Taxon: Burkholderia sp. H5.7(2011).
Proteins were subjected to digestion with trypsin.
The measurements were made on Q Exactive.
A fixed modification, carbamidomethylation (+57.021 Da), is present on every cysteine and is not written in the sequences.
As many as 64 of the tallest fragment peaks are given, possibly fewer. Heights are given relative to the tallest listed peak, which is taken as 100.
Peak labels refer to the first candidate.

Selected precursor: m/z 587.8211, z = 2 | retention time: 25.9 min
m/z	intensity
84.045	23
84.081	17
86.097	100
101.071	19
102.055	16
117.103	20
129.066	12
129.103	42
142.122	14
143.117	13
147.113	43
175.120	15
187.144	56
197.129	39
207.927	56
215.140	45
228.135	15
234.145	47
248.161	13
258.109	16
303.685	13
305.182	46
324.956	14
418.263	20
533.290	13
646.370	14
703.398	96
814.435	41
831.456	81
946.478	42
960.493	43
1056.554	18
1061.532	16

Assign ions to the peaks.
84.05 imm(E-18)
84.08 imm(K-17)
86.10 imm(L/I)
101.07 imm(Q)
102.06 imm(E)
129.10 y1-18
147.11 y1
187.14 a2
197.13 b2-18
215.14 b2
234.15 y2
258.11 internal EQ
305.18 y3
418.26 y4
646.37 y6
703.40 y7
814.44 y8-17
831.46 y8
960.49 y9
1061.53 y10

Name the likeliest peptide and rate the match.
- LTEQGEVIASK (confidence 99%)

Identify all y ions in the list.
y1, y2, y3, y4, y6, y7, y8, y9 and y10.